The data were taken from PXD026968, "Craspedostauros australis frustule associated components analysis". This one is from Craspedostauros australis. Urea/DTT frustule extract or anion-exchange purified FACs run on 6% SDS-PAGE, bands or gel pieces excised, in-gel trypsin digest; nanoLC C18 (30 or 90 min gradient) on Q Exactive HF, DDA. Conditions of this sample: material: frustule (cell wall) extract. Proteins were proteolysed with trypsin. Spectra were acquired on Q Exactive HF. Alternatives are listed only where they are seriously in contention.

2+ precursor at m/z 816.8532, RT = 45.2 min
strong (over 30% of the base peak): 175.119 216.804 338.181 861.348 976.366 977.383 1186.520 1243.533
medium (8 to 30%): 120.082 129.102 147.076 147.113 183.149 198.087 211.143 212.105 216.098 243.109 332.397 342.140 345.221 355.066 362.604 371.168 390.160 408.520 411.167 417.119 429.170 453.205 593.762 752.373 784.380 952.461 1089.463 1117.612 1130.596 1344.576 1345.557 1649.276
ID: SSNTGPIDTC[+57.0215]FDYR - 99%
Formula: C68H101N19O26S
Calculated monoisotopic mass: 1631.6886 Da
Share of listed intensity explained: 61%
Bonds covered: 9 of 13
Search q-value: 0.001
Neutral mass: 1631.692 Da
Order taken from the database: S1-N3, T9-F11
Ion assignments: y9 1186.52, y10 1243.53, y2 338.18, y7 976.37, y6 861.35, y1 175.12, internal-NT 216.10, y9 2+ 593.76, y11 1344.58, y3 453.21, y8 1089.46, internal-NT-H2O 198.09, immonium F 120.08, internal-PI 211.14, b5-H2O 429.17, b4 390.16, internal-PI-CO 183.15, a2 147.08